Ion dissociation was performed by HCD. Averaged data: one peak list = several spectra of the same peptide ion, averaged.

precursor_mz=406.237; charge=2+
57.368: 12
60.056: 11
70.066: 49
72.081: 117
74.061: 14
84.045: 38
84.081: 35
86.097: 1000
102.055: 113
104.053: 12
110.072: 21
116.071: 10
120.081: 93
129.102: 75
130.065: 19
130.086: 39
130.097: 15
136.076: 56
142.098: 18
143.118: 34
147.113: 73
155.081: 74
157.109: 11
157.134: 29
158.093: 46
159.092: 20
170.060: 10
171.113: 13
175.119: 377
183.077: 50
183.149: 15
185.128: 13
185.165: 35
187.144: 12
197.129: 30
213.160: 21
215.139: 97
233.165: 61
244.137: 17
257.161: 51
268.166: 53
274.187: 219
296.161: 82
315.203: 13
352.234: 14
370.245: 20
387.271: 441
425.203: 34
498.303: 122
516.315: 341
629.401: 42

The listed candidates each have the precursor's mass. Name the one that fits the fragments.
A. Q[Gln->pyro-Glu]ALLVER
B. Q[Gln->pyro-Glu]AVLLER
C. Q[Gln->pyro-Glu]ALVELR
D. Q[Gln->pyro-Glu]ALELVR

Q[Gln->pyro-Glu]ALELVR (D). b and y ions that find a matching peak: 6 for A, 4 for B, 6 for C and 9 for D.

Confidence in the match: 99%
Interpreted peaks: y1 at 175.119; y2 at 274.187; y3 at 387.271; y4 at 516.315; y5 at 629.401; y5(2+) at 315.203; b2 at 183.077; b3 at 296.161; b4 at 425.203; y1-H2O at 157.109; y1-NH3 at 158.093; y2-NH3 at 257.161; y3-NH3 at 370.245; y4-H2O at 498.303; a1 at 84.045; a2 at 155.081; a3 at 268.166; int. AL-CO at 157.134; int. AL at 185.128; int. LV-CO at 185.165; int. LV at 213.160; immonium V at 72.081; immonium L/I at 86.097; immonium E at 102.055